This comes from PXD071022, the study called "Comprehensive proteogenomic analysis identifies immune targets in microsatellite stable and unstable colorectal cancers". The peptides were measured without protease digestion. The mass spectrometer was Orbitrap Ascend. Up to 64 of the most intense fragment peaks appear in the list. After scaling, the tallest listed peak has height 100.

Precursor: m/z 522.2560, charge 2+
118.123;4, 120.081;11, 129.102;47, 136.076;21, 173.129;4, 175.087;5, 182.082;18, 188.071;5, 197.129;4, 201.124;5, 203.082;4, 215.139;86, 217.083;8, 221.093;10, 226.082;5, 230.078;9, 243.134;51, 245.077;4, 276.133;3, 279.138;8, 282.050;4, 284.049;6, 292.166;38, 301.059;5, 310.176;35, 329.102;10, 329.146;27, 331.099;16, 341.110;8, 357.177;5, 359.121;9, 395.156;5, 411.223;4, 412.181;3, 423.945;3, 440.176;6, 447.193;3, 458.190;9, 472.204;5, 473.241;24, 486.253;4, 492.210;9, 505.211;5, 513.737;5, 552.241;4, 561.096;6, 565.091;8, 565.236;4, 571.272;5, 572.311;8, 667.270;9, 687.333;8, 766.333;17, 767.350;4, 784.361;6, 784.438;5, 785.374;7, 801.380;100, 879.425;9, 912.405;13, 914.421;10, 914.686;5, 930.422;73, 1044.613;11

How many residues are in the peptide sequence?
The peptide has 8 residues.

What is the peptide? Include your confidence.
IENDVYKY - secure, 99%

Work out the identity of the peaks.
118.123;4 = n/a, 120.081;11 = n/a, 129.102;47 = n/a, 136.076;21 = Y immonium, 173.129;4 = n/a, 175.087;5 = n/a, 182.082;18 = y1, 188.071;5 = n/a, 197.129;4 = n/a, 201.124;5 = n/a, 203.082;4 = n/a, 215.139;86 = a2, 217.083;8 = n/a, 221.093;10 = n/a, 226.082;5 = n/a, 230.078;9 = internal-ND, 243.134;51 = b2, 245.077;4 = n/a, 276.133;3 = n/a, 279.138;8 = n/a, 282.050;4 = n/a, 284.049;6 = n/a, 292.166;38 = y2-H2O, 301.059;5 = n/a, 310.176;35 = y2, 329.102;10 = n/a, 329.146;27 = internal-NDV, 331.099;16 = n/a, 341.110;8 = internal-END-H2O, 357.177;5 = b3, 359.121;9 = internal-END, 395.156;5 = n/a, 411.223;4 = n/a, 412.181;3 = n/a, 423.945;3 = n/a, 440.176;6 = n/a, 447.193;3 = n/a, 458.190;9 = internal-ENDV, 472.204;5 = b4, 473.241;24 = y3, 486.253;4 = n/a, 492.210;9 = internal-NDVY, 505.211;5 = n/a, 513.737;5 = n/a, 552.241;4 = n/a, 561.096;6 = n/a, 565.091;8 = n/a, 565.236;4 = n/a, 571.272;5 = b5, 572.311;8 = y4, 667.270;9 = n/a, 687.333;8 = y5, 766.333;17 = n/a, 767.350;4 = n/a, 784.361;6 = n/a, 784.438;5 = n/a, 785.374;7 = n/a, 801.380;100 = y6, 879.425;9 = n/a, 912.405;13 = y7-H2O, 914.421;10 = n/a, 914.686;5 = n/a, 930.422;73 = y7, 1044.613;11 = n/a